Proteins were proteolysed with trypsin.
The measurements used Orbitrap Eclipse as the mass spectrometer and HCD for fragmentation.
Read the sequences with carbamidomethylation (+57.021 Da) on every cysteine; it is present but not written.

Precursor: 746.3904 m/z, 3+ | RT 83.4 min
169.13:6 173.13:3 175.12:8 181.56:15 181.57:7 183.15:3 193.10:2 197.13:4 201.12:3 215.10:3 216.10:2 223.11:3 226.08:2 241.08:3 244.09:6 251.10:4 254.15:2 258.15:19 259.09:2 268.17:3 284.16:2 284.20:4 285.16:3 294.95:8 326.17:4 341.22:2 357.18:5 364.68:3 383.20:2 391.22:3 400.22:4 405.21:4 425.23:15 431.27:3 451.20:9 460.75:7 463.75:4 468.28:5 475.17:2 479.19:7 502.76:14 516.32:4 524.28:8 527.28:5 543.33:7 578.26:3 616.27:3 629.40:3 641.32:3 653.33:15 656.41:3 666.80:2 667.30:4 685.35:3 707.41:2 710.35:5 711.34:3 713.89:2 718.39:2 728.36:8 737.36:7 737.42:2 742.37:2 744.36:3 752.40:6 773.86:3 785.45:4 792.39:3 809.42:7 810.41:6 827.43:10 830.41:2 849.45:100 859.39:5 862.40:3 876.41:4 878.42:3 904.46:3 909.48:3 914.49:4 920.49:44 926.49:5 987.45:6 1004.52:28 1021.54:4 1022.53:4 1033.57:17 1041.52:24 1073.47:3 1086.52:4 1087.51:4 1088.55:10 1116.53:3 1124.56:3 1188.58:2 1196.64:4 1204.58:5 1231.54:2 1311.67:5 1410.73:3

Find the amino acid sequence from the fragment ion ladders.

The precursor appears at m/z 746.3904 with charge 3+; its neutral mass is 2236.149 Da.

Series: y; read from: C-terminus; start: water plus a proton (19.018):
y1 175.12: +156.10 = R
y 524.28: +349.16 = a gap (could be W + Y, in either order)
y 653.33: +129.05 = E
y 752.40: +99.07 = V
y 849.45: +97.05 = P
y 920.49: +71.04 = A
y 1033.57: +113.08 = L/I
y 1196.64: +163.07 = Y
y 1311.67: +115.03 = D
y 1410.73: +99.06 = V
Between the last y ion and the whole peptide (MH+): 826.43 = a gap of unknown composition

Reading the b ions from the N-terminus, with a proton (1.007) as the start:
b2 244.09: +243.08 = a gap (could be D + Q, or E + N, or G + W, in either order)
b3 357.18: +113.09 = L/I
b 527.28: +170.10 = a gap (could be A + V, or G + L/I, in either order)
b 641.32: +114.04 = N
b 728.36: +87.04 = S
b 827.43: +99.07 = V
b 926.49: +99.06 = V
b 1041.52: +115.03 = D
b 1204.58: +163.06 = Y

Sequence with mass gaps: [gap 243.08]L[gap 170.10]NSVVDYLAPVE[gap 349.16]R. Each L may be isoleucine.

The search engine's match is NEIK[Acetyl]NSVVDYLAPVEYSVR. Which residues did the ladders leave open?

243.08: NE, 243.086 by calculation
170.10: K[Acetyl], 170.106 by calculation
349.16: YSV, 349.164 by calculation
The whole peptide comes to 2236.138 Da, against 2236.149 measured.

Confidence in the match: very high
Peak annotations: 849.45: y7; 920.49: y8; 1041.52: b9; 1033.57: y9; 653.33: y5; 425.23: y7^2; 827.43: b7; 728.36: b6; 524.28: y4; 175.12: y1; 809.42: b7-H2O; 460.75: y8^2; 752.40: y6; 810.41: b7-NH3; 244.09: b2; 169.13: int. PV-CO; 527.28: b4; 1311.67: y11; 710.35: b6-H2O; 1204.58: b10; 926.49: b8; 357.18: b3; 251.10: int. YS; 197.13: int. PV; 463.75: b8^2; 284.20: int. IK[Acetyl]; 405.21: b7-H2O^2; 1196.64: y10; 400.22: int. NSVV; 326.17: int. PVE; 215.10: int. VD; 268.17: int. APV; 641.32: b5; 909.48: b8-NH3; 1410.73: y12; 223.11: int. YS-CO; 364.68: b6^2; 285.16: int. K[Acetyl]N; 226.08: b2-H2O; 216.10: a2